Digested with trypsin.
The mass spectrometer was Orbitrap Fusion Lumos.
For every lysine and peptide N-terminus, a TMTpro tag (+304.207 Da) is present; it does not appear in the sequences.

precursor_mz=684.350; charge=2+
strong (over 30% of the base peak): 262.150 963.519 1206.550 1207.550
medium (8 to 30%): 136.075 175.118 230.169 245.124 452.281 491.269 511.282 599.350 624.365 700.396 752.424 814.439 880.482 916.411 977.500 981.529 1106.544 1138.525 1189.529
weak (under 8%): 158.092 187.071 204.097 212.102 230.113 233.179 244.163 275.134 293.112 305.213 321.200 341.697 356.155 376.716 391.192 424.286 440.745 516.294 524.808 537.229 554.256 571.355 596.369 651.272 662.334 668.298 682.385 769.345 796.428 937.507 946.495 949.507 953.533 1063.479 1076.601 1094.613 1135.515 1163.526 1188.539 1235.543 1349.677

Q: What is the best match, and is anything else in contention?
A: FFTNYESR
Assignment confidence: confident

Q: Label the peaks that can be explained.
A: imm Y 136.075 | y1-NH3 158.092 | y1 175.118 | y2-NH3 245.124 | y2 262.150 | tag ion 305.213 | y3 391.192 | a1 424.286 | b1 452.281 | y4-NH3 537.229 | y4 554.256 | a2 571.355 | b2 599.350 | y5-NH3 651.272 | y5 668.298 | b3-H2O 682.385 | b3 700.396 | y6 769.345 | b4-H2O 796.428 | b4 814.439 | y7 916.411 | a5 949.507 | b5 977.500 | b6 1106.544

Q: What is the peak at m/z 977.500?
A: The peak at m/z 977.500 is the ion b5, which here means the first 5 residues (FFTNY), charge 1+.

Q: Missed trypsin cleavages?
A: Missed sites: 0.

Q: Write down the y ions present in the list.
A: y1, y2, y3, y4, y5, y6 and y7.

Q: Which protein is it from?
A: Pyridoxine-5'-phosphate oxidase (Pnpo, Q91XF0), residues 109 to 116.